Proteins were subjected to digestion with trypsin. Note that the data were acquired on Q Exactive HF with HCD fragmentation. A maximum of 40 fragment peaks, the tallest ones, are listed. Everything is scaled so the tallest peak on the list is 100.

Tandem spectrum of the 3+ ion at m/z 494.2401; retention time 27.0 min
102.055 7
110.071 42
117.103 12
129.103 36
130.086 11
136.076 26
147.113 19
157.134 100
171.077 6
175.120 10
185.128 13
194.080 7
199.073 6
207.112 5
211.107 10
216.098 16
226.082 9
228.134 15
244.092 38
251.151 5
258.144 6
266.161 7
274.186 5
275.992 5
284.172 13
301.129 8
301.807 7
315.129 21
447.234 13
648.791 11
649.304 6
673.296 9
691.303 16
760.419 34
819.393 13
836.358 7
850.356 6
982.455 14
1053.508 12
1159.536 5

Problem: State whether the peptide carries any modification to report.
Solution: Modifications to report: none.

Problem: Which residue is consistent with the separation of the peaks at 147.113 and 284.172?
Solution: The gap equals 137.059 and corresponds to histidine (H), which has a residue mass of 137.059.

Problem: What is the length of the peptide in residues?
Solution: 12 amino acid residues.

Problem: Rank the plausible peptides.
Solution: AINEAYKEDYHK (firm, 99%)

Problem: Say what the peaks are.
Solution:
ion	m/z
y1	147.113
y2	284.172
y3	447.234
y5	691.303
y6	819.393
y7	982.455
y8	1053.508
y10(2+)	648.791
b2	185.128
y1-H2O	129.103
y1-NH3	130.086
y2-H2O	266.161
y5-H2O	673.296
a2	157.134
int. NE-CO	216.098
int. NE-H2O	226.082
int. IN	228.134
int. NE	244.092
int. KE	258.144
int. YH	301.129
int. NEA	315.129
imm(E)	102.055
imm(H)	110.071
imm(Y)	136.076

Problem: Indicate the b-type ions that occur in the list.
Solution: b2.

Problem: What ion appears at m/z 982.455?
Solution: Identity of m/z 982.455: y7 - the last 7 residues (YKEDYHK), charge 1+.